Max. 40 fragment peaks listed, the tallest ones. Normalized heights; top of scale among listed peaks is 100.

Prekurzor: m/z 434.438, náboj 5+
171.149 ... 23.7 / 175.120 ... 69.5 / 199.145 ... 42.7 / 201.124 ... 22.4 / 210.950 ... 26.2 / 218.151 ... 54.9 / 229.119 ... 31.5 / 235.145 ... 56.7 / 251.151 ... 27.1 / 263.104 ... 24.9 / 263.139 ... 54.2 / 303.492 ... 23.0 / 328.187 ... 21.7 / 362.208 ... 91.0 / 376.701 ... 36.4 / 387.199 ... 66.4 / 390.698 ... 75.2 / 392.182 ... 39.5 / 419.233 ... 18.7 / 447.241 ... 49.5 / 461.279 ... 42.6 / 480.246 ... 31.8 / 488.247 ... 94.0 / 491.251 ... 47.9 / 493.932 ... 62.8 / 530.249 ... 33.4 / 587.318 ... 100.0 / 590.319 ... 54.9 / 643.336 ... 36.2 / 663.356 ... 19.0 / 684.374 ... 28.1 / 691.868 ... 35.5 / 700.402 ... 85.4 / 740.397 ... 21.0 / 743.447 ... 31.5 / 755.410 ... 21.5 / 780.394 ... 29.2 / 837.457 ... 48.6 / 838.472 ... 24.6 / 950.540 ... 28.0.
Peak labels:
  175.12 y1
  387.20 y3
  488.25 y4
  587.32 y5
  700.40 y6
  837.46 y7
  419.23 y7++
  950.54 y8
  663.36 y11++
  691.87 y12++
  740.40 y13++
  493.93 y13+++
  199.15 b2
  362.21 b3
  461.28 b4
  590.32 b5
  171.15 a2
  201.12 int VT
  229.12 int VE
  235.15 int VY-CO
  251.15 int HL
  263.14 int VY
  328.19 int VEV
  392.18 int YVE
  491.25 int VYVE
  530.25 int PGTHH
  643.34 int PGTHHL
First choice: VVYVEVPGTHHLHLVTPDR - 0.99
Theoretical neutral mass: 2167.1538 Da | Share of listed intensity explained: 74% | Cleavages seen: 14 of 18 | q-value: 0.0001 | Order not shown by the fragments: T9-H11, P17-D18

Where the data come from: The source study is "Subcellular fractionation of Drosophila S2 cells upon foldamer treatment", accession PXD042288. Derived from Drosophila melanogaster. Experimental condition: material: cultured cells; medium: Schneider's Drosophila medium; time: 48 h. The peptides come from proteins digested with trypsin. Instrument: Q Exactive HF; fragmentation: HCD.